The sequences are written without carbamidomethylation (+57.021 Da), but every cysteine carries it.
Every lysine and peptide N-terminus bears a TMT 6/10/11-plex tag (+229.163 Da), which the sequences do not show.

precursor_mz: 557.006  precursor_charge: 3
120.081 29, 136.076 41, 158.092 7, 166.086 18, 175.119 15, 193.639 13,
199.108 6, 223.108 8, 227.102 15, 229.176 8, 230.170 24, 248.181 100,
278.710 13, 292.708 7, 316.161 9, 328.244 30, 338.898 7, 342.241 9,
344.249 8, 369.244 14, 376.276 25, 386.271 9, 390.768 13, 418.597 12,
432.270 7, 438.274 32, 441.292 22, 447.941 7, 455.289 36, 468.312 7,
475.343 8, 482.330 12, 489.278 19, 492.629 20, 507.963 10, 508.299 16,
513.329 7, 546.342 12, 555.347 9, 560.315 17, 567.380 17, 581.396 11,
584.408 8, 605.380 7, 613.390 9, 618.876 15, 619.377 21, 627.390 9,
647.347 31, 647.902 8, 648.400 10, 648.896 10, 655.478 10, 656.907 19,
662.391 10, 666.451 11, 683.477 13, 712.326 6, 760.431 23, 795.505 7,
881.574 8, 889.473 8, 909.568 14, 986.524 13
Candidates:
#1 RVVVPELSAGVASR (almost certain, 99%)
Modifications: only the fixed ones
Formula: C70[13C]4H130N21[15N]O21
Monoisotopic mass: 1667.9885 Da
Matched intensity: 39%
Bond coverage: 10 of 13
From protein: PH-interacting protein (PHIP, Q8WWQ0)
Residues: 722-735
Species: Homo sapiens
Precursor neutral mass: 1667.996 Da
Peaks accounted for: 158.092 [y1-NH3], 175.119 [y1], 193.639 [b1^2], 230.170 [intact tag], 292.708 [b3^2], 316.161 [y3-NH3], 342.241 [b4^2], 386.271 [b1], 390.768 [b5^2], 455.289 [b6^2], 468.312 [b2-NH3], 489.278 [y5], 546.342 [b8-H2O^2], 555.347 [b8^2], 560.315 [y6], 567.380 [b3-NH3], 584.408 [b3], 619.377 [b10^2], 647.347 [y7], 655.478 [a4], 666.451 [b4-NH3], 683.477 [b4], 760.431 [y8], 881.574 [a6], 889.473 [y9], 909.568 [b6], 986.524 [y10]

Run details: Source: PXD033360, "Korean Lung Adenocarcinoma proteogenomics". This sample is of Homo sapiens origin. Proteins were digested with trypsin. Instrument: Q Exactive, HCD.